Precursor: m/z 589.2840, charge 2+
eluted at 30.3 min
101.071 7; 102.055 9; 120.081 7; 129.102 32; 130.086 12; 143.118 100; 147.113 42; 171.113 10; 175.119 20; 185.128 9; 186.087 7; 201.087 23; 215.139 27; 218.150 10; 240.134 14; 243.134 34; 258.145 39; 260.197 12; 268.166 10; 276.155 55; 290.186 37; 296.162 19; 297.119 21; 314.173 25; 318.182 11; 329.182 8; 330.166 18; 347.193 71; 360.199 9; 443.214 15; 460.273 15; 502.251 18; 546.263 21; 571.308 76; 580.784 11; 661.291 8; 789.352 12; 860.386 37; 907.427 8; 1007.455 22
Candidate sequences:
1. [Carbamidomethyl]-IFAQDGEGQR (0.85)
Mods: carbamidomethylation on the N-terminus | Precursor error: +0.9 ppm | Matched intensity: 33% | Organism: Homo sapiens | Order taken from the database: G6-E7, G8-Q9
Fragment assignments:
imm(Q)	101.071
imm(E)	102.055
imm(F)	120.081
a1	143.118
b1	171.113
y1	175.119
a2	290.186
b2	318.182
y3	360.199
y5	546.263
y6	661.291
y7	789.352
y8	860.386
y9	1007.455

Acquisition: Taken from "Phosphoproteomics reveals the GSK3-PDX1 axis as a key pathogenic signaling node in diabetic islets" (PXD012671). Organisms in this study: Homo sapiens and Mus musculus. Digestion protease: trypsin. Mass spectrometer Q Exactive, fragmentation HCD.